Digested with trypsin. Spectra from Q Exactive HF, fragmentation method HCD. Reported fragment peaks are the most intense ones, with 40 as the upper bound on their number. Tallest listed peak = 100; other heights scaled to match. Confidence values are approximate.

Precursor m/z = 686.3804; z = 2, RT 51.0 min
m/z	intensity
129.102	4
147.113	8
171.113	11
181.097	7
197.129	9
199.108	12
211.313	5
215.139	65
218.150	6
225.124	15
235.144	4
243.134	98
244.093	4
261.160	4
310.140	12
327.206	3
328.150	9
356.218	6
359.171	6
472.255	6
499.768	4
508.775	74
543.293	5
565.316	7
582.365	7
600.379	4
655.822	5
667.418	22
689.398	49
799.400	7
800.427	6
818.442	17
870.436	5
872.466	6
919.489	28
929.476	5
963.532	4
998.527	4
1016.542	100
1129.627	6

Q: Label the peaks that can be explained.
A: 147.113 y1 +K | 218.150 y2 +A | 689.398 y6 | 818.442 y7 +E | 919.489 y8 +T | 1016.542 y9 +P | 508.775 y9++ | 1129.627 y10 +L | 565.316 y10++ | 243.134 b2 +EL | 356.218 b3 +L | 129.102 y1-H2O | 800.427 y7-H2O | 998.527 y9-H2O | 499.768 y9-H2O++ | 225.124 b2-H2O | 215.139 a2 | 171.113 internal PT-CO | 181.097 internal PT-H2O | 199.108 internal PT | 261.160 internal FL | 310.140 internal PTE-H2O | 328.150 internal PTE | 359.171 internal PNF | 472.255 internal PNFL | 543.293 internal PNFLA

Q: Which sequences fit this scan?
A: ELLPTEPNFLAK (prob. 99%)

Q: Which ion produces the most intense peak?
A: The peak at m/z 1016.542 belongs to y9, i.e. the last 9 residues (PTEPNFLAK), charge 1+.

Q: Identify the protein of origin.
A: Slr1363 protein (slr1363, P73537), residues 253 to 264.

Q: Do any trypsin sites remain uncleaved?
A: There are none.